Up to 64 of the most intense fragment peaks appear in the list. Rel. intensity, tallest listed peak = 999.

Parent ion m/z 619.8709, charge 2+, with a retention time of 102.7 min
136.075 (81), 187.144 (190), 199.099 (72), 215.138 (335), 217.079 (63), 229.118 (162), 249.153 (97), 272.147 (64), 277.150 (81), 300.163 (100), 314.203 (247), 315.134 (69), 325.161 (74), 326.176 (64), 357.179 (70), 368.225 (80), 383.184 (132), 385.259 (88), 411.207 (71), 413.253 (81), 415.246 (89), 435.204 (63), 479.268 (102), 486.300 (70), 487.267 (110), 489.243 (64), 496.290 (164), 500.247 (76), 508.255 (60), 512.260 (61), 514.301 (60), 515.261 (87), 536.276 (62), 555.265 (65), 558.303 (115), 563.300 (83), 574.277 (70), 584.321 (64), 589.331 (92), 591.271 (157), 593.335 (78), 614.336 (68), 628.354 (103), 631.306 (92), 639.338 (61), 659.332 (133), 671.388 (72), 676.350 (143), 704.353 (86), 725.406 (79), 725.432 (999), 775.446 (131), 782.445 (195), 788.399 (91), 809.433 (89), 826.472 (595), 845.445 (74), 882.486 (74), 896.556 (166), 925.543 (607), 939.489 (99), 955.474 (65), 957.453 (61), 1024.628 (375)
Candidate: TLVVTPAATPLR [fairly confident, 90%]
PTMs: none
Formula: C56H99N15O16
Explained intensity: 42%
Cleavages seen: 6 of 11
Observed mass: 1237.727 Da
Assignments:
136.075 81 n/a
187.144 190 a2
199.099 72 n/a
215.138 335 b2
217.079 63 n/a
229.118 162 n/a
249.153 97 n/a
272.147 64 n/a
277.150 81 n/a
300.163 100 n/a
314.203 247 b3
315.134 69 n/a
325.161 74 n/a
326.176 64 n/a
357.179 70 n/a
368.225 80 y3-NH3
383.184 132 n/a
385.259 88 y3
411.207 71 n/a
413.253 81 n/a
415.246 89 n/a
435.204 63 n/a
479.268 102 n/a
486.300 70 y4
487.267 110 n/a
489.243 64 n/a
496.290 164 n/a
500.247 76 n/a
508.255 60 n/a
512.260 61 n/a
514.301 60 n/a
515.261 87 n/a
536.276 62 n/a
555.265 65 n/a
558.303 115 n/a
563.300 83 n/a
574.277 70 n/a
584.321 64 n/a
589.331 92 n/a
591.271 157 n/a
593.335 78 n/a
614.336 68 n/a
628.354 103 n/a
631.306 92 n/a
639.338 61 n/a
659.332 133 n/a
671.388 72 n/a
676.350 143 n/a
704.353 86 n/a
725.406 79 n/a
725.432 999 y7
775.446 131 n/a
782.445 195 n/a
788.399 91 n/a
809.433 89 n/a
826.472 595 y8
845.445 74 n/a
882.486 74 n/a
896.556 166 n/a
925.543 607 y9
939.489 99 n/a
955.474 65 n/a
957.453 61 n/a
1024.628 375 y10

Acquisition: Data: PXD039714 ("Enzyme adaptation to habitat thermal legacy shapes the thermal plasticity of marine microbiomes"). Native proteomes of marine sediment microbial communities from sites along a latitudinal temperature gradient were analysed by shotgun proteomics. The study asks whether enzyme thermal adaptation to habitat temperature (mean annual temperature and variability) explains microbiome thermal plasticity. Experimental condition: organism: marine sediment microbial community; material: marine sediment proteome. Proteolysis was carried out with trypsin. Tandem mass spectra were obtained on TripleTOF 5600.